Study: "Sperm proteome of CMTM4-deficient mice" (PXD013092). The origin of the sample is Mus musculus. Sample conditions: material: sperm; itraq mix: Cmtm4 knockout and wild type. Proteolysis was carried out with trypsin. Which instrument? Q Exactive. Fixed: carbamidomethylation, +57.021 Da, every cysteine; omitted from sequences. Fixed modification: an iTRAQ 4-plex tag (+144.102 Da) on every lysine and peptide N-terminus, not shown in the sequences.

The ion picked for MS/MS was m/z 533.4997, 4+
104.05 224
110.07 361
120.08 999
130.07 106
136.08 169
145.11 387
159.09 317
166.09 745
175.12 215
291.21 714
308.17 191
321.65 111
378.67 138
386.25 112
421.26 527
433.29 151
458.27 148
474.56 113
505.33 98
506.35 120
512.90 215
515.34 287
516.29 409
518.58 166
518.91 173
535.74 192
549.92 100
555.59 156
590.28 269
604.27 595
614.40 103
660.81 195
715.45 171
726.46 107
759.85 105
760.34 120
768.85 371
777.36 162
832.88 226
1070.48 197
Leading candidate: EGSSHNWQHITDQIGMF
Match confidence: confident
PTMs: only the fixed ones
Formula: C90[13C]3H135N26[15N]O29S
Calculated monoisotopic mass: 2129.9711 Da
Precursor error: -0.6 ppm
Matched intensity: 56%
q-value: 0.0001
Species: Mus musculus
Specificity: one end was not made by the enzyme
Peaks accounted for: {"166.09": "y(1)", "321.65": "b(5)²⁺", "378.67": "b(6)²⁺", "1070.48": "b(8)", "535.74": "b(8)²⁺", "604.27": "b(9)²⁺", "660.81": "b(10)²⁺", "474.56": "b(11)³⁺", "768.85": "b(12)²⁺", "512.90": "b(12)³⁺", "832.88": "b(13)²⁺", "555.59": "b(13)³⁺", "759.85": "b(12)-H2O²⁺", "760.34": "b(12)-NH3²⁺", "104.05": "immonium M", "110.07": "immonium H", "120.08": "immonium F", "159.09": "immonium W", "145.11": "intact tag"}